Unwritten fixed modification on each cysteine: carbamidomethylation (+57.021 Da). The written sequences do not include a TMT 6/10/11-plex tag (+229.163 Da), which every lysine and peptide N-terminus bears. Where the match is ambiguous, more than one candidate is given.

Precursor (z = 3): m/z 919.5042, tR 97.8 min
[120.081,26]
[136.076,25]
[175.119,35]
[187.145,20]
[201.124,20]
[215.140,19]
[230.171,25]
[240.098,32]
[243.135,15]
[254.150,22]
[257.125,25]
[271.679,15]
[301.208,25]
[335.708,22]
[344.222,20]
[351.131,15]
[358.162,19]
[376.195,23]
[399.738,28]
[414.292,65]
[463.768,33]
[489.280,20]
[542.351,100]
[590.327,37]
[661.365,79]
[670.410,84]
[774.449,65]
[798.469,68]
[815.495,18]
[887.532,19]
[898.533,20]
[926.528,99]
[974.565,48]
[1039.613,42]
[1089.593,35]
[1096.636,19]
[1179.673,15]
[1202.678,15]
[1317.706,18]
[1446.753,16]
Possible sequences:
  ALQQQQIGTLEDLDSLIATINSR	99%
Modifications: only the fixed ones
Intensity explained: 81%
Species: Drosophila melanogaster
Neutral mass: 2755.491 Da
Order taken from the database: T9-L10, N21-S22
Marked peaks: y1 (175.12) | int TL-CO (187.15) | int SL (201.12) | int TL (215.14) | whole tag (230.17) | int LE (243.14) | int QQ (257.13) | b1 (301.21) | int LED (358.16) | y3 (376.20) | b2 (414.29) | y4 (489.28) | b3 (542.35) | y5 (590.33) | y6 (661.37) | b4 (670.41) | y7 (774.45) | b5 (798.47) | y8 (887.53) | a6 (898.53) | b6 (926.53) | y9 (974.57) | b7 (1039.61) | y10 (1089.59) | b8 (1096.64) | b9-H2O (1179.67) | y11 (1202.68) | y12 (1317.71) | y13 (1446.75)

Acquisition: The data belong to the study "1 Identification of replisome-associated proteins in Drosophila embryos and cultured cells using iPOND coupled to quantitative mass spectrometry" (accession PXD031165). The sample material stems from Drosophila melanogaster. Recorded for this sample: extract: iPOND streptavidin pull-down of EdU-labelled nascent chromatin; multiplexed conditions: EdU pulse and thymidine chase replicates. Digest: trypsin. Fragmentation by HCD.